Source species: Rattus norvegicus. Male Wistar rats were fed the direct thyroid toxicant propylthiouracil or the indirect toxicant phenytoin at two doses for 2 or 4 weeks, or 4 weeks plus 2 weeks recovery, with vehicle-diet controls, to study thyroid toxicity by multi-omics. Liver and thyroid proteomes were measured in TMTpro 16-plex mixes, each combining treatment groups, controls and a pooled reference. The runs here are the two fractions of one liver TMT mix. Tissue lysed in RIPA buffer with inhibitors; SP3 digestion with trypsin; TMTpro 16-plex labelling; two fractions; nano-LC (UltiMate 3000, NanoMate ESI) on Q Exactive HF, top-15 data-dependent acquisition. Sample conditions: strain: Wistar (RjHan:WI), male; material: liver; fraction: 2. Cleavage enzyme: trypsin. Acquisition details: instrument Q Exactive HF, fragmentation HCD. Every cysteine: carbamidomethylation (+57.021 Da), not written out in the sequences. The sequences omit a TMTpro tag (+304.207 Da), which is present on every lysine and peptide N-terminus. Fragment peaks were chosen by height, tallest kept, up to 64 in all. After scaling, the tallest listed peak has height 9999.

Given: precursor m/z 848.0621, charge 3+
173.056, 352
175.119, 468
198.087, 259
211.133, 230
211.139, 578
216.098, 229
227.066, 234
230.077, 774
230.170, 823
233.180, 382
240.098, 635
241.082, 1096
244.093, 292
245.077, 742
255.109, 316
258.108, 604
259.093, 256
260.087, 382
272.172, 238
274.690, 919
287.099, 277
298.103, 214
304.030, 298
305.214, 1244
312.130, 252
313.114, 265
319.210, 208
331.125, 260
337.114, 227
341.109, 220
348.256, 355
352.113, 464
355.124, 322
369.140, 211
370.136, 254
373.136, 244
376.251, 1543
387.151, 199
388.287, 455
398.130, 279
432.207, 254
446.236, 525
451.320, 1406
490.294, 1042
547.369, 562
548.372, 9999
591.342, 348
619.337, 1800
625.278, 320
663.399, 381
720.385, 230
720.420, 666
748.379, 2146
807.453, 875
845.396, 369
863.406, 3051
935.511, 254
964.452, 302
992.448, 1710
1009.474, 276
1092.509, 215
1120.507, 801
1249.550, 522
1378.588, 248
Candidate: ANEEDEQEEGGDGASGDPK
P(correct): 0.99
PTMs: only the fixed ones | Calculated monoisotopic mass: 2541.1600 Da | Mass error: +1.8 ppm | Explained intensity: 82% | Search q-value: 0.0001 | Taxon: Rattus norvegicus | Measured neutral mass: 2541.164 Da
Explained peaks: 451.320 (y1 +K), 548.372 (y2 +P), 274.690 (y2^2+), 663.399 (y3 +D), 720.420 (y4 +G), 807.453 (y5 +S), 935.511 (y7 +GA), 376.251 (b1 +A), 490.294 (b2 +N), 619.337 (b3 +E), 748.379 (b4 +E), 863.406 (b5 +D), 992.448 (b6 +E), 1120.507 (b7 +Q), 1249.550 (b8 +E), 1378.588 (b9 +E), 845.396 (b5-H2O), 348.256 (a1), 591.342 (a3), 720.385 (a4), 964.452 (a6), 1092.509 (a7), 173.056 (int. GD), 198.087 (int. GAS-H2O), 216.098 (int. GAS), 227.066 (int. ED-H2O), 230.077 (int. GGD), 240.098 (int. EQ-H2O), 241.082 (int. EE-H2O), 244.093 (int. NE), 245.077 (int. ED), 258.108 (int. EQ), 259.093 (int. EE), 260.087 (int. SGD), 287.099 (int. GGDG), 331.125 (int. DGAS), 355.124 (int. NEE-H2O), 369.140 (int. EQE-H2O), 373.136 (int. NEE), 387.151 (int. EQE), 305.214 (tag ion)